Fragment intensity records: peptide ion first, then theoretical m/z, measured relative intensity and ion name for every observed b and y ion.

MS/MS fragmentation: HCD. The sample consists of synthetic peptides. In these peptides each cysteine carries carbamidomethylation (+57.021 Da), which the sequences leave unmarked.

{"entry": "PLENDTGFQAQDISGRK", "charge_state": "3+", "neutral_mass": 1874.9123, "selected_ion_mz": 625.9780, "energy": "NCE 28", "m_z": [211.144, 280.679, 338.193, 340.187, 360.235, 402.222, 437.741, 447.267, 454.230, 560.352, 569.257, 575.304, 603.815, 654.339, 670.304, 675.378, 711.852, 727.326, 768.874, 803.437, 833.395, 874.474, 889.937, 1002.453, 1073.490, 1206.623, 1316.575], "rel_int": [29, 9, 6, 14, 6, 9, 9, 29, 6, 23, 14, 3, 11, 23, 6, 43, 11, 23, 34, 31, 100, 29, 46, 11, 6, 3, 6], "label": ["b2", "y5²⁺", "y6²⁺", "b3", "y3", "y7²⁺", "y8²⁺", "y4", "b4", "y5", "b5", "y10²⁺", "y11²⁺", "y12²⁺", "b6", "y6", "y13²⁺", "b7", "y14²⁺", "y7", "y15²⁺", "y8", "y16²⁺", "b9", "b10", "y11", "b12"]}

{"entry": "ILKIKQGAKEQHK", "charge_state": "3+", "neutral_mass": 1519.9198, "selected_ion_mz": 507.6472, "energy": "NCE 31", "m_z": [147.113, 227.175, 355.270, 527.294, 583.836, 647.883, 669.368, 687.914, 704.425, 797.426, 925.485], "rel_int": [24, 13, 4, 11, 32, 100, 10, 9, 42, 4, 6], "label": ["y1", "b2", "b3", "y9²⁺", "y10²⁺", "y11²⁺", "y5", "b12²⁺", "y12²⁺", "y7", "y8"]}

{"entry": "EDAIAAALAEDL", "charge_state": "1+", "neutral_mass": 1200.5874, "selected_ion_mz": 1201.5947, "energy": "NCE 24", "m_z": [316.114, 376.171, 429.198, 447.209, 500.235, 560.293, 571.272, 631.330, 642.309, 702.367, 755.393, 773.404, 826.430, 886.488, 955.473, 1070.500], "rel_int": [3, 2, 8, 4, 17, 8, 38, 16, 100, 13, 84, 12, 63, 2, 33, 25], "label": ["b3", "y3", "b4", "y4", "b5", "y5", "b6", "y6", "b7", "y7", "b8", "y8", "b9", "y9", "b10", "b11"]}

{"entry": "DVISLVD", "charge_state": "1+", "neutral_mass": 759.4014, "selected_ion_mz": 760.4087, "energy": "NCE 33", "m_z": [215.103, 233.113, 328.187, 346.197, 415.219, 433.229, 528.303], "rel_int": [100, 25, 53, 6, 61, 6, 12], "label": ["b2", "y2", "b3", "y3", "b4", "y4", "b5"]}

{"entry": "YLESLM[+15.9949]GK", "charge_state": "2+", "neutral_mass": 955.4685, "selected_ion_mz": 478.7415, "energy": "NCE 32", "m_z": [147.113, 204.134, 277.155, 351.170, 406.197, 464.254, 551.286, 680.328, 793.412], "rel_int": [5, 11, 29, 26, 2, 11, 40, 100, 31], "label": ["y1", "y2", "b2", "y3", "b3", "y4", "y5", "y6", "y7"]}

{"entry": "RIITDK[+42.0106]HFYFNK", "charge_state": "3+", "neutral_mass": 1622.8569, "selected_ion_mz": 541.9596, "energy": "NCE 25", "m_z": [147.113, 261.156, 408.224, 428.211, 453.761, 513.264, 527.296, 571.287, 599.351, 608.827, 682.362, 718.356, 734.385, 739.383, 769.457, 855.415, 906.516], "rel_int": [9, 5, 4, 13, 31, 100, 23, 11, 60, 30, 22, 23, 2, 28, 15, 6, 4], "label": ["y1", "y2", "y3", "y6²⁺", "b7²⁺", "y7²⁺", "b8²⁺", "y4", "b5", "b9²⁺", "b10²⁺", "y5", "y11²⁺", "b11²⁺", "b6", "y6", "b7"]}

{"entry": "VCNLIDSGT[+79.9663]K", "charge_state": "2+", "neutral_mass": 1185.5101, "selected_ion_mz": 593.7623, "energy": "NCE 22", "m_z": [147.113, 260.106, 374.149, 385.148, 472.180, 487.233, 544.228, 587.207, 600.317, 700.291, 715.344, 813.375, 927.418, 1087.449], "rel_int": [3, 74, 19, 4, 13, 30, 44, 40, 14, 46, 7, 21, 100, 9], "label": ["y1", "b2", "b3", "y3", "y4", "b4", "y9²⁺", "y5", "b5", "y6", "b6", "y7", "y8", "y9"]}